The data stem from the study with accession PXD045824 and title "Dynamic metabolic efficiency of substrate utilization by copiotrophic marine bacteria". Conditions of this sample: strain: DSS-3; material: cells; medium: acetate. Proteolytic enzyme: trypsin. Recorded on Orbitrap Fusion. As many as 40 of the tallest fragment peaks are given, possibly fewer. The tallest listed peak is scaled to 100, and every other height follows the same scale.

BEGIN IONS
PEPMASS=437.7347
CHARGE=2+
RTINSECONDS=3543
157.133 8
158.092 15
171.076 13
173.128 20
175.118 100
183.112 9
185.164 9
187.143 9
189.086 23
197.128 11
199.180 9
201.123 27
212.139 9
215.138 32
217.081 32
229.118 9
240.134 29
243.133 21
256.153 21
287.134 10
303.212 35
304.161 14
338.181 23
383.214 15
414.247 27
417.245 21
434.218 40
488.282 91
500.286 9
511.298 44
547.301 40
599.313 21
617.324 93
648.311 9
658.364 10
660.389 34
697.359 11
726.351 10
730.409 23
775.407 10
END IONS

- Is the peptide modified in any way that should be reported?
  None to report.

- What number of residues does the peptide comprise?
  8 residues in total.

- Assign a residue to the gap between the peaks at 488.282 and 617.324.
  Here the gap is 129.042, a match for glutamate (E) with its residue mass of 129.043.

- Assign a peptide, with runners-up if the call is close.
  {"GSLEALER": "confident, 99%"}

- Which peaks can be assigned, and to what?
  158.092: y1-NH3 | 173.128: int(SL-CO) | 175.118: y1 | 183.112: int(SL-H2O) | 201.123: int(SL) | 215.138: int(LE-CO) | 240.134: b3-H2O | 243.133: int(LE) | 287.134: y2-NH3 | 304.161: y2 | 417.245: y3 | 488.282: y4 | 599.313: y5-H2O | 617.324: y5 | 730.409: y6